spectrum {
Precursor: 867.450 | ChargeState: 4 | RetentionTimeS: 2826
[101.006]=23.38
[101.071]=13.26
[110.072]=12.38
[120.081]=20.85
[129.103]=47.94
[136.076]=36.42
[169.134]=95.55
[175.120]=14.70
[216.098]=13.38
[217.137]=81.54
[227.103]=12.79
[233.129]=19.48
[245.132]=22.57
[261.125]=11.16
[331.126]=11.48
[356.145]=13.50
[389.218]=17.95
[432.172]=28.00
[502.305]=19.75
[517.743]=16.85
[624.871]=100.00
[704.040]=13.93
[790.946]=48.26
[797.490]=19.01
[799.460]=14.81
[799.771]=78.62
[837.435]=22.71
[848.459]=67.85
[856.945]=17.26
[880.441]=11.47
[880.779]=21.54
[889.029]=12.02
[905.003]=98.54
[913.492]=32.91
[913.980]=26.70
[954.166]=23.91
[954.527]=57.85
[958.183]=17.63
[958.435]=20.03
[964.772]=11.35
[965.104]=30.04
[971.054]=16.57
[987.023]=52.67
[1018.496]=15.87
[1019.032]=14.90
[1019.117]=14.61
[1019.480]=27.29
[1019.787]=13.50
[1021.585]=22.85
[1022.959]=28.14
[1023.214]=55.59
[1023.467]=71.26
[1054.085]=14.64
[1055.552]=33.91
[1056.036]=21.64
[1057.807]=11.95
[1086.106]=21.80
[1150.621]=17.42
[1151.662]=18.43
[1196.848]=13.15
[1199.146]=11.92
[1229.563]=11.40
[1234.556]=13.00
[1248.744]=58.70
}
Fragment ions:
  175.120 y1 +R
  797.490 y7
  1248.744 y11
  624.871 y11^2
  790.946 y14^2 +GFQ
  848.459 y15^2 +D
  905.003 y16^2 +I
  954.527 y17^2 +V
  1054.085 y19^2 +AQ
  331.126 b3 +SEN
  432.172 b4 +T
  101.071 immonium Q
  120.081 immonium F
  136.076 immonium Y
Putative peptide: SENTPWYNGPTLAQVIDGFQPPEKPTTLPLR
Conf.: 0.90
Mods: none | Formula: C158H240N40O48 | Monoisotopic mass: 3465.7569 Da | Intensity explained: 32% | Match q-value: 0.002 | Protein's organism: Methanococcus maripaludis | Observed mass: 3465.771 Da | Order not shown by the fragments: S1-N3, P5-L12, A13-Q14, G18-Q20, P21-K24, P25-L30

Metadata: Organisms in this study: Nitratidesulfovibrio vulgaris str. Hildenborough and Methanococcus maripaludis S2. Experimental condition: treatment: monoculture; material: whole cells; medium: CCMA medium, anaerobic, 37 °C; time: stationary phase. The digestion used trypsin. Data were collected with HCD fragmentation on Orbitrap Exploris 480.